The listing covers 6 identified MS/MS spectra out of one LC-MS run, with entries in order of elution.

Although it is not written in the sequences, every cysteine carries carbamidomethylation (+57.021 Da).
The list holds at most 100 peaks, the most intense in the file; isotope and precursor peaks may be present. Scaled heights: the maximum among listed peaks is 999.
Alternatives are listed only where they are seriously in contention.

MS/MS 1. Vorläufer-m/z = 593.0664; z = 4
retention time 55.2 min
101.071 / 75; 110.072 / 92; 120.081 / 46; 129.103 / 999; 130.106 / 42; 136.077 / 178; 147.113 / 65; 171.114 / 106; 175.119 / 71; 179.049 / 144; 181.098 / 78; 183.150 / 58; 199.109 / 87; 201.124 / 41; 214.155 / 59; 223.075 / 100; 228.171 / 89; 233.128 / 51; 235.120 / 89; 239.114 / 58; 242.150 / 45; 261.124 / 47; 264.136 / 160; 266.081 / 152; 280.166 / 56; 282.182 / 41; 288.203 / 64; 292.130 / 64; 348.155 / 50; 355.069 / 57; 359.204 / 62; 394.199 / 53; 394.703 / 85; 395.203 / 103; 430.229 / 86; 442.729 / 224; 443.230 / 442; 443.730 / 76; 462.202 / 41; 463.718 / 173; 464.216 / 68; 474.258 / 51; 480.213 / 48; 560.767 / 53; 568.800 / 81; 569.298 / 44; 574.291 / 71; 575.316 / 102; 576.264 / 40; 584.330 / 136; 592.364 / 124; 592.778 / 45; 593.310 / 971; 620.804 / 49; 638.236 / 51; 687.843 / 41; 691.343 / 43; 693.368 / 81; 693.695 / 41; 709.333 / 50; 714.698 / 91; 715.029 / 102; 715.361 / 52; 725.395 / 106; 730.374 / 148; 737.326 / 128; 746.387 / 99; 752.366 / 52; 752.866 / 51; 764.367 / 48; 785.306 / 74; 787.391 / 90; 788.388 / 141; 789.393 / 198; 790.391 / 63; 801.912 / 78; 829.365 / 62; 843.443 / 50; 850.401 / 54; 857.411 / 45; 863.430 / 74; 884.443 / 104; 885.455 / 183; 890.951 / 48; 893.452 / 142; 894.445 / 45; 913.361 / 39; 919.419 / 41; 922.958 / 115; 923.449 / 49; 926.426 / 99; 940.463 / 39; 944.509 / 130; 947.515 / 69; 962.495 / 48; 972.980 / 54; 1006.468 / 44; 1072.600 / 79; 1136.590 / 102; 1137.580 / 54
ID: VKPTVNQVETHPHLPQM(+15.99)ELR (0.99)
Peak annotations: 101.071 is Imm-Q | 110.072 is Imm-H | 175.119 is y1+ | 228.171 is b2+ | 288.203 is y2+ | 395.203 is y6++ | 442.729 is y7-H2O++ | 443.230 is y7-NH3++ | 443.730 is y7-NH3++ isotope | 568.800 is y9++ | 569.298 is y9++ isotope | 687.843 is y11++ | 714.698 is y18+++ | 715.029 is y18+++ isotope | 715.361 is y18+++ 2nd isotope | 725.395 is b13-H2O++ | 752.366 is y12++ | 752.866 is y12++ isotope | 789.393 is y6+ | 790.391 is y6+ isotope | 801.912 is y13++ | 857.411 is y14-NH3++ | 885.455 is y7-NH3+ | 922.958 is y15++ | 1136.590 is y9+

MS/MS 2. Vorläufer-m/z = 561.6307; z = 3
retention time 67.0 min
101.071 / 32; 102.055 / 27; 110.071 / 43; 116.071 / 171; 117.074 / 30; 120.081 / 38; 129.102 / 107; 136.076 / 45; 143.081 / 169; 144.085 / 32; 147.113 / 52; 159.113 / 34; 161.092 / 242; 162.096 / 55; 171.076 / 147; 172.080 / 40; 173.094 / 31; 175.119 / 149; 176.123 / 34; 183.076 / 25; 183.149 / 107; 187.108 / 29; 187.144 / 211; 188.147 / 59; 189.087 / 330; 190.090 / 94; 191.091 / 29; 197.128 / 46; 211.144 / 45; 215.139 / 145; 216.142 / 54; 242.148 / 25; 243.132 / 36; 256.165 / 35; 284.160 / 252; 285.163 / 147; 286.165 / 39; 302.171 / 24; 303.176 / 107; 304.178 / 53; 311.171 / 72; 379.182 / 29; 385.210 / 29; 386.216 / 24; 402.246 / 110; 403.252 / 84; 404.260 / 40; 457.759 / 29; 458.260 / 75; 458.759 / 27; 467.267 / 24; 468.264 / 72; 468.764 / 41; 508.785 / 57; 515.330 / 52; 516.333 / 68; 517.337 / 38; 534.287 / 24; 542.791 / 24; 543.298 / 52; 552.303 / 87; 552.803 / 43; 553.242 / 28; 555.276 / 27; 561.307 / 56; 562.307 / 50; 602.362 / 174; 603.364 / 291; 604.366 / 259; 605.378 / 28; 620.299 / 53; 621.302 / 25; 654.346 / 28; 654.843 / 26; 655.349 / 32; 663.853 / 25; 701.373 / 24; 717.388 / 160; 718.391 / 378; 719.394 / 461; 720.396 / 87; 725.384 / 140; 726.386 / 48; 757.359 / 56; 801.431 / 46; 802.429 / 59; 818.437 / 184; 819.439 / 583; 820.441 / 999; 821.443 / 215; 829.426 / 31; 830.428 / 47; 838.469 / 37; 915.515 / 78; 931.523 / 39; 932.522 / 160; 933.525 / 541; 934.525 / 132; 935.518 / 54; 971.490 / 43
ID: EAGVELITLHGSQNSK (0.90)
Peak annotations: 101.071 is Imm-Q | 102.055 is a1+ | 110.071 is Imm-H | 129.102 is y1-H2O+ | 147.113 is y1+ | 173.094 is a2+ | 183.076 is b2-H2O+ | 379.182 is y7++ | 542.791 is y10++ | 620.299 is y6+ | 621.302 is y6+ isotope | 663.853 is y12++ | 757.359 is y7+ | 971.490 is y9+

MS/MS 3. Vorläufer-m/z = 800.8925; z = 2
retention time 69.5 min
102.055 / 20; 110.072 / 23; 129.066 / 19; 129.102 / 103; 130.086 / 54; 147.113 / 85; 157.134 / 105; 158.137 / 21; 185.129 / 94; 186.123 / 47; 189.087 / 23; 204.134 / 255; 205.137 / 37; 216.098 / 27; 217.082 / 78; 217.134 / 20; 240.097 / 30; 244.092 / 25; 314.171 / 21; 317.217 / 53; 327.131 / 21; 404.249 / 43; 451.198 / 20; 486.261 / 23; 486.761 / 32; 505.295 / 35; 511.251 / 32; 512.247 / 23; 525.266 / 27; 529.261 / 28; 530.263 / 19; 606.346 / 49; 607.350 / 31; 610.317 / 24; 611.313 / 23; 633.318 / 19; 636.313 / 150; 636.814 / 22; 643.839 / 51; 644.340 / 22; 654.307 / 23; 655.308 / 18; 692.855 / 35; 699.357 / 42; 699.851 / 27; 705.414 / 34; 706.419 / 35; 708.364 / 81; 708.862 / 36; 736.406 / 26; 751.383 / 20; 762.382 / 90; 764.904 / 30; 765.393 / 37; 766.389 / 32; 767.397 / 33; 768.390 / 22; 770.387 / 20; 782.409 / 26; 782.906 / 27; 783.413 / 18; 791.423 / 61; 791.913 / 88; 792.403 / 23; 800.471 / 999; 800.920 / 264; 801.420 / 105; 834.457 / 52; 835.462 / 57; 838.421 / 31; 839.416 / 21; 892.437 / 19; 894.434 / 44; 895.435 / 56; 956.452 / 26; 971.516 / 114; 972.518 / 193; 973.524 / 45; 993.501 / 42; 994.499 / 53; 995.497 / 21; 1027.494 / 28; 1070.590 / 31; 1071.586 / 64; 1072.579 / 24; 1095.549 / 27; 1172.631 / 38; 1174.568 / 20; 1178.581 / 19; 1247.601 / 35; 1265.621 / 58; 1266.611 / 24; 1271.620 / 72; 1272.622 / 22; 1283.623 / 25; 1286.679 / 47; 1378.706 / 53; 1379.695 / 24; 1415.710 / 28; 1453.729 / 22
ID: SELPFAGHPTIGSCK (0.99)
Peak annotations: 102.055 is Imm-E | 110.072 is Imm-H | 129.102 is y1-H2O+ | 130.086 is y1-NH3+ | 147.113 is y1+ | 189.087 is a2+ | 217.082 is b2+ | 451.198 is y4+ | 636.313 is y12++ | 636.814 is y12++ isotope | 692.855 is y13++ | 762.382 is y7+ | 1027.494 is y10+ | 1174.568 is y11+ | 1271.620 is y12+ | 1272.622 is y12+ isotope
Likely also present: ALENTVHEVTTSIGK (2+, m/z 799.92): 185.129 is b2+ | 204.134 is y2+ | 314.171 is b3+ | 317.217 is y3+ | 404.249 is y4+ | 505.295 is y5+ | 529.261 is b5+ | 606.346 is y6+ | 705.414 is y7+ | 765.393 is b7+ | 834.457 is y8+ | 894.434 is b8+ | 971.516 is y9+ | 993.501 is b9+ | 1070.590 is y10+

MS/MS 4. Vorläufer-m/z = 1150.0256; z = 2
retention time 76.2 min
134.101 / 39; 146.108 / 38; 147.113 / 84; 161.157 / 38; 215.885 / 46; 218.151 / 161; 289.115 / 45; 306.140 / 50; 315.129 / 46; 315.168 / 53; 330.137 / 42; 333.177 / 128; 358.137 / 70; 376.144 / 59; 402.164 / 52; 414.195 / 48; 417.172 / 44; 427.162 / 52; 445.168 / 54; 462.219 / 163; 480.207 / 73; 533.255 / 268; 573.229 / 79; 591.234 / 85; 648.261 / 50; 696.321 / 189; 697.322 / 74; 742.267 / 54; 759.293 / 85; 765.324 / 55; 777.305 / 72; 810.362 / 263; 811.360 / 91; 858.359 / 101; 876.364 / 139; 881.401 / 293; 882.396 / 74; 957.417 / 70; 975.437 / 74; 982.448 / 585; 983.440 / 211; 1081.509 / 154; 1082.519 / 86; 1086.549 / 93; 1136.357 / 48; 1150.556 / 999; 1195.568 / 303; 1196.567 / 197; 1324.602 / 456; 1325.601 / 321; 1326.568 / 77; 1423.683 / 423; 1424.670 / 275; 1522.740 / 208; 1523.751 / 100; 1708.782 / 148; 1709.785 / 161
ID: SSGGSSQGEVVENVTANYAEDAK (0.99)
Peak annotations: 147.113 is y1+ | 218.151 is y2+ | 289.115 is b4+ | 315.129 is int(QGE) | 315.168 is y3-H2O+ | 333.177 is y3+ | 358.137 is b5-H2O+ | 376.144 is b5+ | 402.164 is int(SQGE) | 414.195 is int(QGEV) | 445.168 is b6-H2O+ | 462.219 is y4+ | 533.255 is y5+ | 573.229 is b7-H2O+ | 591.234 is b7+ | 648.261 is b8+ | 696.321 is y6+ | 697.322 is y6+ isotope | 759.293 is b9-H2O+ | 777.305 is b9+ | 810.362 is y7+ | 811.360 is y7+ isotope | 858.359 is b10-H2O+ | 876.364 is b10+ | 881.401 is y8+ | 882.396 is y8+ isotope | 957.417 is b11-H2O+ | 975.437 is b11+ | 982.448 is y9+ | 1081.509 is y10+ | 1082.519 is y10+ isotope | 1195.568 is y11+ | 1196.567 is y11+ isotope | 1324.602 is y12+ | 1325.601 is y12+ isotope | 1423.683 is y13+ | 1522.740 is y14+ | 1523.751 is y14+ isotope | 1708.782 is y16+ | 1709.785 is y16+ isotope

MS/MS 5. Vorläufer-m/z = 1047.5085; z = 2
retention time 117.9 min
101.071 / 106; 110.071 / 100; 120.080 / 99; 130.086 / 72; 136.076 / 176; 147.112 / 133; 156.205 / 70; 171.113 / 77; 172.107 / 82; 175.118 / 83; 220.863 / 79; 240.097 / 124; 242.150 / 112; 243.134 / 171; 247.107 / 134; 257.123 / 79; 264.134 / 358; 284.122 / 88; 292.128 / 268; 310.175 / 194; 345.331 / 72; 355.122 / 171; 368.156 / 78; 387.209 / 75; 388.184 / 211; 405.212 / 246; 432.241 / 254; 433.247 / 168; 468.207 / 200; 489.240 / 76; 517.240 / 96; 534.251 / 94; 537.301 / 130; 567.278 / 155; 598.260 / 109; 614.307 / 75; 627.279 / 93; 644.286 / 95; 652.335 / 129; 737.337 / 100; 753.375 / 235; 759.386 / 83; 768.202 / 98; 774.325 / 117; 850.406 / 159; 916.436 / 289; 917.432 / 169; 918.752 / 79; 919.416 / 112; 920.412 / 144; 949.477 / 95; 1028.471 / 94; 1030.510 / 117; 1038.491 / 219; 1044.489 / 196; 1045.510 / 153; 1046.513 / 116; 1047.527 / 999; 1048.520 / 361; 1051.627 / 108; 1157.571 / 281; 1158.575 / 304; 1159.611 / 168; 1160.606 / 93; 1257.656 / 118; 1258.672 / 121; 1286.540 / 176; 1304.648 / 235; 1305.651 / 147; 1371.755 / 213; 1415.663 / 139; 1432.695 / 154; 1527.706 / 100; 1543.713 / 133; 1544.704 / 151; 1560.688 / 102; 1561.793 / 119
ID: QYLEQQFLQYTDNLYK (0.99)
Peak annotations: 101.071 is a1+ | 120.080 is Imm-F | 130.086 is y1-NH3+ | 136.076 is Imm-Y | 147.112 is y1+ | 242.150 is int(LQ) | 243.134 is int(LE) | 257.123 is int(QQ) | 264.134 is a2+ | 292.128 is b2+ | 310.175 is y2+ | 388.184 is b3-NH3+ | 405.212 is b3+ | 534.251 is b4+ | 537.301 is y4+ | 753.375 is y6+ | 916.436 is y7+ | 917.432 is y7+ isotope | 920.412 is b7-NH3+ | 1044.489 is y8+ | 1157.571 is y9+ | 1158.575 is y9+ isotope | 1304.648 is y10+ | 1305.651 is y10+ isotope | 1432.695 is y11+

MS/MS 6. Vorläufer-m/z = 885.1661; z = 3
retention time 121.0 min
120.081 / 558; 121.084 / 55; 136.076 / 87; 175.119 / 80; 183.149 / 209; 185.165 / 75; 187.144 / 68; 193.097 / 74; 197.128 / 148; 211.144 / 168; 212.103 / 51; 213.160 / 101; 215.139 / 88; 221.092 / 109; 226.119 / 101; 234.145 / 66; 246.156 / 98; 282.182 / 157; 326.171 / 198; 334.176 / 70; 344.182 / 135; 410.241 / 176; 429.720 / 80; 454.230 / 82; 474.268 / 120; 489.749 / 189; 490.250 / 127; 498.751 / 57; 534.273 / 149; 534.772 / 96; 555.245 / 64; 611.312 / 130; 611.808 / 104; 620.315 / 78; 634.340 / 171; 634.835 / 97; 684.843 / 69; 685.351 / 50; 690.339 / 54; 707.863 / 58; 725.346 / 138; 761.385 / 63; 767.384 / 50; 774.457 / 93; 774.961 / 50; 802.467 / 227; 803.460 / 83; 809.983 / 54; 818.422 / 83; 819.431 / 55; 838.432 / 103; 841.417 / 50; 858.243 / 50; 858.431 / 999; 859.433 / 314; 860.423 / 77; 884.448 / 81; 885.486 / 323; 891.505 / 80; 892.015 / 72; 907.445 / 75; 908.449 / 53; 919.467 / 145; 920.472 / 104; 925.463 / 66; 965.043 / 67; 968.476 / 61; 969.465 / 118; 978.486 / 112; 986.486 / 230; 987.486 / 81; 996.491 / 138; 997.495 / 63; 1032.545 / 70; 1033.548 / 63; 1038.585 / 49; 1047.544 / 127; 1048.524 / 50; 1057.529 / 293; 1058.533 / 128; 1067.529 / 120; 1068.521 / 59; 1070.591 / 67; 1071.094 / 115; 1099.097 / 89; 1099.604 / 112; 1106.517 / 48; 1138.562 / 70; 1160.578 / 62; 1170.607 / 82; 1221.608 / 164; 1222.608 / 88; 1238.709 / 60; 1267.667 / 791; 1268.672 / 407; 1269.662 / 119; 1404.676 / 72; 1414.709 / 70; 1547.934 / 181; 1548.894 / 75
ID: LTELGPNFYAPVILSHVPSTAIVSK (0.90)
Peak annotations: 120.081 is Imm-F | 121.084 is Imm-F isotope | 136.076 is Imm-Y | 187.144 is a2+ | 197.128 is b2-H2O+ | 215.139 is b2+ | 234.145 is y2+ | 326.171 is b3-H2O+ | 344.182 is b3+ | 774.457 is y15++ | 774.961 is y15++ isotope | 802.467 is y8+ | 809.983 is y16++ | 891.505 is y17++ | 965.043 is y18++ | 1038.585 is y10+ | 1070.591 is y20++ | 1071.094 is y20++ isotope | 1099.097 is y21++ | 1099.604 is y21++ isotope | 1238.709 is y12+ | 1547.934 is y15+

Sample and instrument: Digest: trypsin. Method used for fragmentation: HCD.